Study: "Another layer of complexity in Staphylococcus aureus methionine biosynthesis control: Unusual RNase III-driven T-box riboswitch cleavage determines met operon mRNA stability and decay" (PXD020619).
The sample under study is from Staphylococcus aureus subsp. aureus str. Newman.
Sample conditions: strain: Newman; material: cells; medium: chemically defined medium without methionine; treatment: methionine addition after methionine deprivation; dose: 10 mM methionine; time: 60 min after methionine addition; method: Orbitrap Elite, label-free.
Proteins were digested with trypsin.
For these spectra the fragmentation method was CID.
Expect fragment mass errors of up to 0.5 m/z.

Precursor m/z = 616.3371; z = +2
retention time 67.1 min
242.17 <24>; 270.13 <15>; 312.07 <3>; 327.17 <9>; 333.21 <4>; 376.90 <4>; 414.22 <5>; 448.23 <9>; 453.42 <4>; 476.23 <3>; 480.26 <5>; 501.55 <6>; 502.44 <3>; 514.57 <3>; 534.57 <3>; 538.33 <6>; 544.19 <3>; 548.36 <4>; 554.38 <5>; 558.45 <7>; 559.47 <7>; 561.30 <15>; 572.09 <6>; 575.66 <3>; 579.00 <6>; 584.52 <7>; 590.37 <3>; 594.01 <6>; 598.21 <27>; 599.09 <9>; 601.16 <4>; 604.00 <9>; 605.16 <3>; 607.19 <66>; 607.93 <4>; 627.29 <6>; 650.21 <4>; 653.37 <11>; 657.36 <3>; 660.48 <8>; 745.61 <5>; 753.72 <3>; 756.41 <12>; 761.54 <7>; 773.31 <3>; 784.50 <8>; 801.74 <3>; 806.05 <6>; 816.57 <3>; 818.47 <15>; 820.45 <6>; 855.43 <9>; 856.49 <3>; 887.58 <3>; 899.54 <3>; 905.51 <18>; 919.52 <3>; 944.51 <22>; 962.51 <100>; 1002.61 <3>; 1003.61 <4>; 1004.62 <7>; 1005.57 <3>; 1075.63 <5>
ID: (cam)-VIGSGTVLDSAR
ID confidence: high, 85%
Mods: carbamidomethylation on the N-terminus
Share of listed intensity explained: 61%
Bonds covered: 9 of 11
Source protein: L-lactate dehydrogenase 2 (ldh2, A6QK89)
Protein's organism: Staphylococcus aureus
Measured neutral mass: 1230.660 Da
Stretches of unproven order: S10-R12
Identified fragments: 242.17 = a2, 270.13 = b2, 327.17 = b3, 333.21 = y3, 414.22 = b4, 448.23 = y4, 538.33 = y11^2, 554.38 = b6-H2O, 561.30 = y5, 607.19 = precursor-H2O^2, 653.37 = b7-H2O, 660.48 = y6, 761.54 = y7, 784.50 = b8, 818.47 = y8, 887.58 = y9-H2O, 899.54 = b9, 905.51 = y9, 944.51 = y10-H2O, 962.51 = y10, 1075.63 = y11